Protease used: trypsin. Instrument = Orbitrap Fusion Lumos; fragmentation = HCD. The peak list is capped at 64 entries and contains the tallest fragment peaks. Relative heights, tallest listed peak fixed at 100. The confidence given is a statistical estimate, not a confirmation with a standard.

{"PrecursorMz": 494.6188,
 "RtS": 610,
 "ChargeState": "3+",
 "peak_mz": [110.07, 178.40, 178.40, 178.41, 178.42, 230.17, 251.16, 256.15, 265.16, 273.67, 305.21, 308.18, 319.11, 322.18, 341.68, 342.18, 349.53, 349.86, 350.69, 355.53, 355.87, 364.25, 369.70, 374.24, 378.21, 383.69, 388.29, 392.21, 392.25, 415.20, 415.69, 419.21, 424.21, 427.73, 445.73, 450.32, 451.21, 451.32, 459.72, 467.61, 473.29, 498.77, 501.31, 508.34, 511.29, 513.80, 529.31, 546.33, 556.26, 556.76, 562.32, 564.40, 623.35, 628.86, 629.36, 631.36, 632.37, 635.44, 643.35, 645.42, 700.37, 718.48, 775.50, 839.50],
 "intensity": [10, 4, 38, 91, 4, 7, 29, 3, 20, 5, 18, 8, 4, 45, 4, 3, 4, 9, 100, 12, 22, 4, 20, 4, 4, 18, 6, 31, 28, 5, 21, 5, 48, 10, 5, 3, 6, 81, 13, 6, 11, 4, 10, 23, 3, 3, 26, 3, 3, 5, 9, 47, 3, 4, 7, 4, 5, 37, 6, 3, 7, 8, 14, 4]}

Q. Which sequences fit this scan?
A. (tmtpro)-SHNGM(ox)ALK(tmtpro)
Certainty: almost certain

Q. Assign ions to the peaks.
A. 451.32 -> y1 | 564.40 -> y2 | 635.44 -> y3 | 839.50 -> y5 | 392.25 -> b1 | 529.31 -> b2 | 265.16 -> b2 2+ | 643.35 -> b3 | 322.18 -> b3 2+ | 700.37 -> b4 | 350.69 -> b4 2+ | 424.21 -> b5 2+ | 459.72 -> b6 2+ | 718.48 -> y4-CH4SO | 775.50 -> y5-CH4SO | 511.29 -> b2-H2O | 256.15 -> b2-H2O 2+ | 341.68 -> b4-H2O 2+ | 342.18 -> b4-NH3 2+ | 415.20 -> b5-H2O 2+ | 415.69 -> b5-NH3 2+ | 451.21 -> b6-NH3 2+ | 364.25 -> a1 | 501.31 -> a2 | 473.29 -> precursor-CH4SO 3+ | 319.11 -> internal-NGM(ox) | 110.07 -> imm H | 305.21 -> whole tag

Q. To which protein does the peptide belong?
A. Endoplasmic reticulum junction formation protein lunapark (LNPK, Q9C0E8), residues 281 to 288.